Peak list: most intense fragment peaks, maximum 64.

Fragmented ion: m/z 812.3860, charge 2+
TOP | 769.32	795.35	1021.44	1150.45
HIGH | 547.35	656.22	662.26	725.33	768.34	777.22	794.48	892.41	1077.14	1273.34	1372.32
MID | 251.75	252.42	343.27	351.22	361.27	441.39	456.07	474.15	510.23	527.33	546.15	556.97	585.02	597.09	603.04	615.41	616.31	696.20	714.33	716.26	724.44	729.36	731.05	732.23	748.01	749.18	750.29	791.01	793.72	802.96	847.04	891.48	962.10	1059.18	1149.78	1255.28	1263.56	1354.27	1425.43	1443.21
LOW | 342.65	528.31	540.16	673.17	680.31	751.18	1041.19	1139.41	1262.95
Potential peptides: {"SSWLEEDDDPVVAR(+6)": "confident"}
Modifications: a heavy SILAC label on R14 | Error: +3.4 ppm | Matched intensity: 58% | Protein: Prolyl 4-hydroxylase subunit alpha-2 (P4ha2, Q60716) | Species: Mus musculus | Order not shown by the fragments: P10-V11, A13-R14
Fragment matches:
351.22 → y(3)
361.27 → b(3)
456.07 → b(4)-H2O
474.15 → b(4)
547.35 → y(5)
585.02 → b(5)-H2O
603.04 → b(5)
662.26 → y(6)
714.33 → b(6)-H2O
725.33 → y(12)^2
732.23 → b(6)
769.32 → y(13)^2
777.22 → y(7)
892.41 → y(8)
962.10 → b(8)
1021.44 → y(9)
1059.18 → b(9)-H2O
1077.14 → b(9)
1150.45 → y(10)
1255.28 → b(11)-H2O
1263.56 → y(11)
1273.34 → b(11)
1372.32 → b(12)
1425.43 → b(13)-H2O

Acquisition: Sample origin: Mus musculus. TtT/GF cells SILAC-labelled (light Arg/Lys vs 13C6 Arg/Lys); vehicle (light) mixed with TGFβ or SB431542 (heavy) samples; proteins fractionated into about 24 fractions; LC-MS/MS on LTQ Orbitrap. Conditions of this sample: strain: TtT/GF; material: cultured cells; silac mix: vehicle (light) and SB431542 TGFβ receptor I inhibitor (heavy); fraction: fraction 1. Proteins were proteolysed with trypsin. The data come from LTQ Orbitrap. The fragment scans are low resolution (about ±0.5 m/z).